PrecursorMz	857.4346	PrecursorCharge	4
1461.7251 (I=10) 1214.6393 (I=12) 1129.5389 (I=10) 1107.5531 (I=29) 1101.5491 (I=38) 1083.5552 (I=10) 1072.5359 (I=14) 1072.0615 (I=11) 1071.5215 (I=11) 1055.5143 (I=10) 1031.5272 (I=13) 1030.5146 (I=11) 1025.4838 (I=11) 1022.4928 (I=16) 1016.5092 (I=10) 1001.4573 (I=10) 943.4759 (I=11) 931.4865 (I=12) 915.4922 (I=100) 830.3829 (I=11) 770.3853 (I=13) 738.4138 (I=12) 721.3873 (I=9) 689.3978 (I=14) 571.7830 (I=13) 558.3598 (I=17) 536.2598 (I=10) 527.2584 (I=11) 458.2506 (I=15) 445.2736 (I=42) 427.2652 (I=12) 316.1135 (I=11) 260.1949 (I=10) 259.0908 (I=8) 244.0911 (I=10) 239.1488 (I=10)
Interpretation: QKAVDTLGEEAAAVFDAHLM[+15.9949]VLADPEMIGQIK (probable)
Formula: C150H244N38O49S2; Calculated monoisotopic mass: 3425.7211 Da; Mass error: -3.4 ppm; Bond coverage: 13 of 31; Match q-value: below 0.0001; Species: Streptococcus mutans; Neutral mass: 3425.709 Da; Order not shown by the fragments: Q1-V4, D5-E10, A13-V14, F15-V21, P25-E26, G29-Q30, I31-K32
Annotation:
| m/z | ion |
|---|---|
| 239.1488 | b2-H2O |
| 259.0908 | EE internal |
| 260.1949 | y2 |
| 316.1135 | GEE internal |
| 427.2652 | b4 |
| 445.2736 | y4 |
| 458.2506 | y8(2+) |
| 527.2584 | b10-H2O(2+) |
| 536.2598 | b10(2+) |
| 558.3598 | y5 |
| 571.7830 | b11(2+) |
| 689.3978 | y6 |
| 738.4138 | b7-H2O |
| 915.4922 | y8 |
| 1022.4928 | y18(2+) |
| 1030.5146 | y9 |
| 1031.5272 | y9 iso1 |
| 1071.5215 | b10 |
| 1083.5552 | y10-H2O |
| 1101.5491 | y10 |
| 1107.5531 | y20(2+) |
| 1214.6393 | y11 |

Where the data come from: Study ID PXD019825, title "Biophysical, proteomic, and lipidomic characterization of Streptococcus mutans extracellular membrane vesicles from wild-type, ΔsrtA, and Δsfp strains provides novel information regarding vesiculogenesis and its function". Species of origin: Streptococcus mutans serotype C. The digestion used trypsin. Spectra from Q Exactive HF.